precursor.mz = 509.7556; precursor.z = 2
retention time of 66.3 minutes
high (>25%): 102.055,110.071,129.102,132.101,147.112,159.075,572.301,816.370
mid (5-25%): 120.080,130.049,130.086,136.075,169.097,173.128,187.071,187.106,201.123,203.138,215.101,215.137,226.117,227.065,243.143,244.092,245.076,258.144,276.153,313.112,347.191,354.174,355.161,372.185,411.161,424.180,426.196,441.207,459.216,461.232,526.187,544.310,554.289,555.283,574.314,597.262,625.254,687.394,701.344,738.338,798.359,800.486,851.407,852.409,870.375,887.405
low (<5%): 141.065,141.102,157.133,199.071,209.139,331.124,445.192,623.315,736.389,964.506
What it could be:
1) KNESLEDAL (confidence 0.99)
PTMs: none; Molecular formula: C42H71N11O18; Cleavages seen: 7 of 8; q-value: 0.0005; Organism: Bacillus subtilis
Annotation:
y_1 132.101
y_2 203.138
b_2 243.143
b_3 372.185
b_4 459.216
b_5 572.301
b_6 701.344
b_7 816.370
b_8 887.405
b_2-NH3 226.117
b_3-H2O 354.174
b_3-NH3 355.161
b_4-H2O 441.207
b_5-H2O 554.289
b_7-H2O 798.359
b_8-NH3 870.375
a_5 544.310
int. NES-H2O 313.112
int. NES 331.124
int. SLED 445.192
imm(E) 102.055

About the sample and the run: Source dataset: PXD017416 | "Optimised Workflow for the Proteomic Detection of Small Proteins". In terms of species, the sample is from Bacillus subtilis subsp. subtilis str. 168. Experimental condition: strain: 168 trp+; material: cells (intracellular proteins); extract: Lys-C digest; method: Q Exactive, HCD. How were the ions fragmented? By HCD.